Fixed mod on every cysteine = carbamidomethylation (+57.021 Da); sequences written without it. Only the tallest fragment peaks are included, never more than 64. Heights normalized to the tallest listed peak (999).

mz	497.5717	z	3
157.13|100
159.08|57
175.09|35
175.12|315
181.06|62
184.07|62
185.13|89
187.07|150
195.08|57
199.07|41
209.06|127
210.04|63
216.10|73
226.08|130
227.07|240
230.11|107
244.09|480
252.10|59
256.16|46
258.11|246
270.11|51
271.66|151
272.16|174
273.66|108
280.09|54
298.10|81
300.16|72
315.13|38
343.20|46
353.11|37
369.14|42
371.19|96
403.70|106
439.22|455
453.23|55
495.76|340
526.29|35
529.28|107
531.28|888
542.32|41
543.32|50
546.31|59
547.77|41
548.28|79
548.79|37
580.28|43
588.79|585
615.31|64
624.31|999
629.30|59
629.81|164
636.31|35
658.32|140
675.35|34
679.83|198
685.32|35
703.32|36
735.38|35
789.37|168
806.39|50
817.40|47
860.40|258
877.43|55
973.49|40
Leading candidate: DQADALAMESQRR
Estimated probability: 0.99
Calculated monoisotopic mass: 1489.6943 Da | Error: -0.7 ppm | Share of listed intensity explained: 79% | Bonds covered: 9 of 12 | Species: Ruegeria pomeroyi
Peak annotations:
y11 2+ 624.31
y9 2+ 531.28
y10 2+ 588.79
b2 244.09
y7 2+ 439.22
y8 2+ 495.76
y1 175.12
y7-NH3 860.40
ADA internal 258.11
b2-NH3 227.07
y12-NH3 2+ 679.83
y6-NH3 789.37
AD internal 187.07
y5-NH3 658.32
b2-H2O 226.08
y4 2+ 273.66
y4-NH3 529.28
y6 2+ 403.70
AL-CO internal 157.13
ADAL internal 371.19
AL internal 185.13
b3-NH3 298.10
a2 216.10
DAL internal 300.16
y11-H2O 2+ 615.31
y4 546.31
AD-CO internal 159.08
y7 877.43
y6 806.39
ALA internal 256.16
y10-NH3 2+ 580.28
y8-NH3 973.49
b3 315.13
b7 685.32
y5 675.35

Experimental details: Species listed for the study: Alteromonas macleodii and Ruegeria pomeroyi DSS-3. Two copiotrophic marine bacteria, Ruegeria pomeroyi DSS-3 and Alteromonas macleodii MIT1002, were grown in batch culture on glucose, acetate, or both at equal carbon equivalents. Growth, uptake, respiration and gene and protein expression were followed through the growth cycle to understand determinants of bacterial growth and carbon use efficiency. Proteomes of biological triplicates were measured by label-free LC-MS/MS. Sample conditions: strain: DSS-3; material: cells; medium: acetate. Digestion protease: trypsin. What were the spectra measured on? Orbitrap Fusion.